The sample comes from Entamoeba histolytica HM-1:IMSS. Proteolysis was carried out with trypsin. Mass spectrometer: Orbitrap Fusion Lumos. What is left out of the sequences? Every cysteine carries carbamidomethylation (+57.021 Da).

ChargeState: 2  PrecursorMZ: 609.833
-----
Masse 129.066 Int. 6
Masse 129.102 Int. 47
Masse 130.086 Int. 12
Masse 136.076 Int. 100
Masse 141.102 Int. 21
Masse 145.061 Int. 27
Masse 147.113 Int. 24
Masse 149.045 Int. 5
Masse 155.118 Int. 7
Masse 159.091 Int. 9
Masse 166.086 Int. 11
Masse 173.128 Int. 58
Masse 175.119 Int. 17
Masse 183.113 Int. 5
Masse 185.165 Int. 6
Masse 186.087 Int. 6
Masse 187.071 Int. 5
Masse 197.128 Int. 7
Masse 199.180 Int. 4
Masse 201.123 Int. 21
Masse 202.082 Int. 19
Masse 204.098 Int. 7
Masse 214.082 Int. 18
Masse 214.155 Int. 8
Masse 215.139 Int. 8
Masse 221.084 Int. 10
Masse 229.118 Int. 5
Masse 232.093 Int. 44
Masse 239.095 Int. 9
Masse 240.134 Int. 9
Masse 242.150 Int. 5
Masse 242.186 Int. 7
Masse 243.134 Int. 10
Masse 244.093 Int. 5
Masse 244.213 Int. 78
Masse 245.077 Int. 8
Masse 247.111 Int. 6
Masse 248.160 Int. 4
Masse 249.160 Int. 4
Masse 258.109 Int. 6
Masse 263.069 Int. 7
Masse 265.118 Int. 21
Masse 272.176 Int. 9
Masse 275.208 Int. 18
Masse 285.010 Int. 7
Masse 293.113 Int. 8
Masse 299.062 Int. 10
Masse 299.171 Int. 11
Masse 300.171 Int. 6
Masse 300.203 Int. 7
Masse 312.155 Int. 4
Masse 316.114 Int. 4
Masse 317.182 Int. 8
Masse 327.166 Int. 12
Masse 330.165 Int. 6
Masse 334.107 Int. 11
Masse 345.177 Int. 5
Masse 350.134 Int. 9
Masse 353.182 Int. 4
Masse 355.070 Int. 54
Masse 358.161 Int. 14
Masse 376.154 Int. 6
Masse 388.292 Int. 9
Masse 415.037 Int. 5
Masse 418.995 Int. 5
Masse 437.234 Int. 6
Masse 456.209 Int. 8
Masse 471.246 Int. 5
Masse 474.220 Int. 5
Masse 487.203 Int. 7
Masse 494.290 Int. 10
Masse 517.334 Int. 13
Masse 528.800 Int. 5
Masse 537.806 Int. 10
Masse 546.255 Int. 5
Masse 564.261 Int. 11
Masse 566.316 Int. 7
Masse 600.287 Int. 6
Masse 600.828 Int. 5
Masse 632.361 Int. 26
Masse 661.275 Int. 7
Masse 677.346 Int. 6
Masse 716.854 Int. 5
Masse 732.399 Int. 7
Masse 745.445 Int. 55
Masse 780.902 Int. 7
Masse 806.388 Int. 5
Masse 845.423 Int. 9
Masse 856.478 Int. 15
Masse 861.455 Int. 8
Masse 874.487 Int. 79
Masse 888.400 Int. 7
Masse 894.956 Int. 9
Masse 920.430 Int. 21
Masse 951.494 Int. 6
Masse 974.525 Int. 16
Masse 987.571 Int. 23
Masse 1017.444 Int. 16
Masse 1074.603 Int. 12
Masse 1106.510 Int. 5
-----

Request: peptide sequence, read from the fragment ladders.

Precursor m/z 609.833, charge 2+, neutral mass 1217.651 Da.

y ions in order from the C-terminus, measured from water plus a proton (19.018):
y1 147.113: +128.095 = K
y2 275.208: +128.095 = K
y3 388.292: +113.084 = L/I
y4 517.334: +129.042 = E
y5 632.361: +115.027 = D
y6 745.445: +113.084 = L/I
y7 874.487: +129.042 = E
y8 987.571: +113.084 = L/I
y9 1074.603: +87.032 = S
Interval from the last y ion to the full peptide (MH+): 144.06 = maybe G + S; order not shown

We read the b series from the N-terminus, starting from a proton (1.007):
b2 145.061: +144.054 = maybe G + S; order not shown
b3 232.093: +87.032 = S
b4 345.177: +113.084 = L/I
b5 474.220: +129.043 = E

These singly charged ions give only part of the sequence: <gap 144.054>SLELDELKK. Each L may be isoleucine.

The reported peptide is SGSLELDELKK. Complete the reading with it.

144.054 Da is SG, whose residues add up to 144.053.
Calculated mass 1217.650 Da; observed 1217.651 Da.

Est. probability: 0.99
Assigned peaks: 874.487 -> y7; 745.445 -> y6; 129.102 -> y1-H2O; 232.093 -> b3; 145.061 -> b2; 632.361 -> y5; 147.113 -> y1; 987.571 -> y8; 275.208 -> y2; 214.082 -> b3-H2O; 856.478 -> y7-H2O; 358.161 -> internal ELD; 517.334 -> y4; 327.166 -> b4-H2O; 130.086 -> y1-NH3; 1074.603 -> y9; 537.806 -> y9^2+; 494.290 -> y8^2+; 388.292 -> y3; 317.182 -> a4; 456.209 -> b5-H2O; 487.203 -> internal ELDE; 204.098 -> a3; 566.316 -> y10^2+; 330.165 -> internal SLE; 474.220 -> b5; 528.800 -> y9-H2O^2+; 600.828 -> precursor-H2O^2+; 471.246 -> internal LELD; 345.177 -> b4; 312.155 -> internal SLE-H2O